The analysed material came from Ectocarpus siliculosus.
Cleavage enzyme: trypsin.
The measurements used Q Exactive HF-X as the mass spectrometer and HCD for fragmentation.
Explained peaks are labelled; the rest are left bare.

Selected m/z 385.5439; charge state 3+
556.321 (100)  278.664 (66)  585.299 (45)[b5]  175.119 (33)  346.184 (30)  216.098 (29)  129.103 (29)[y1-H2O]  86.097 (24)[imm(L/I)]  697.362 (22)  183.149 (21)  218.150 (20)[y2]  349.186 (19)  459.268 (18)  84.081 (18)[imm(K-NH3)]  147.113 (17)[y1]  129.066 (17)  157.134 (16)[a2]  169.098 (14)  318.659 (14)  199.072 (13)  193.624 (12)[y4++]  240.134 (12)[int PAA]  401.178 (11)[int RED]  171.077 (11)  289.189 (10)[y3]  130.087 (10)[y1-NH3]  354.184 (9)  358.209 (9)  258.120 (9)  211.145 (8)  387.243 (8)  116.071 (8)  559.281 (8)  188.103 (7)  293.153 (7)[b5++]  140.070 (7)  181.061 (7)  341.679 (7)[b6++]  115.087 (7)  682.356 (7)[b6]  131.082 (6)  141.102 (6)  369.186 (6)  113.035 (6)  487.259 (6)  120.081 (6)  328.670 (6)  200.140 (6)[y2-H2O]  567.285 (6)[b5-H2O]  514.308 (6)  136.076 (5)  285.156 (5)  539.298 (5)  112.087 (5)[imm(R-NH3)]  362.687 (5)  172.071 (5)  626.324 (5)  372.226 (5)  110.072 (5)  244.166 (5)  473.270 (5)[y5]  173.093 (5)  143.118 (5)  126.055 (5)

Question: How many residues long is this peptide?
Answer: A total of 11 residues.

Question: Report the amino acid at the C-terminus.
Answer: K (lysine).

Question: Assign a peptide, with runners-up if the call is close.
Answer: AIREDPSPAAK, probability 99%

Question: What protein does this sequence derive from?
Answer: Large ribosomal subunit protein uL18 C-terminal eukaryotes domain-containing protein (Esi_0062_0008, D8LR22), residues 276 to 286.

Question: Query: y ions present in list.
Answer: y1, y2, y3, y4 and y5.

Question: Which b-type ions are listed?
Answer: b5 and b6.